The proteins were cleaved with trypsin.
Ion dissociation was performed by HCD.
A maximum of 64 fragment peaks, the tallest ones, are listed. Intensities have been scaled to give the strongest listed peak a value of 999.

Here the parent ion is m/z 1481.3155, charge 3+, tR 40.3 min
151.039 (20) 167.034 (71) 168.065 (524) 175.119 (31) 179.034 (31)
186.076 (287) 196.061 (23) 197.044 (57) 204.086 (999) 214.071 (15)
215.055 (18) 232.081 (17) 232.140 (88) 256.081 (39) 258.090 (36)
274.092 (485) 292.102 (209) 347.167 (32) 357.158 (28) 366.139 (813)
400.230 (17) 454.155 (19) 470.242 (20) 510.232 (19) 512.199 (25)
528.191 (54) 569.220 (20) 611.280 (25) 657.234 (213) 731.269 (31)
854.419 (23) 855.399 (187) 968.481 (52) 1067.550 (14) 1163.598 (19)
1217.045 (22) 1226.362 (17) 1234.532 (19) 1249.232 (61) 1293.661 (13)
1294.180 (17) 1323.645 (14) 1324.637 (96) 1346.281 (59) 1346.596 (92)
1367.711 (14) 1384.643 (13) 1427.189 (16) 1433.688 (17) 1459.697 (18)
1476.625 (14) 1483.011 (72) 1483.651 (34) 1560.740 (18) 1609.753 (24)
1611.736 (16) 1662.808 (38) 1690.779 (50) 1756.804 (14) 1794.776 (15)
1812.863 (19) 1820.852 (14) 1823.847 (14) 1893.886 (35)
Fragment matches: 175.119 [y1+] | 232.140 [y2+] | 347.167 [y3+] | 510.232 [y4+] | 611.280 [y5+] | 855.399 [y7+] | 968.481 [y8+] | 1067.550 [y9+] | 1324.637 [y11+] | 1217.045 [y22++] | 1234.532 [b11+]
Assignment: QMLC[Carbamidomethyl]TC[Carbamidomethyl]LGNGVSC[Carbamidomethyl]QETAVTQTYGGNSNGEPC[Carbamidomethyl]VLPFTYN[Deamidated]GR
Posterior probability: 90%
Could also be: n/a
Calculated monoisotopic mass: 4440.9178 Da | Precursor mass error: +1.6 ppm | Share of listed intensity explained: 11% | Measured neutral mass: 4440.925 Da | Residues the ladder does not order: Q1-V11, S12-V18, T19-E29, P30-C31, P34-F35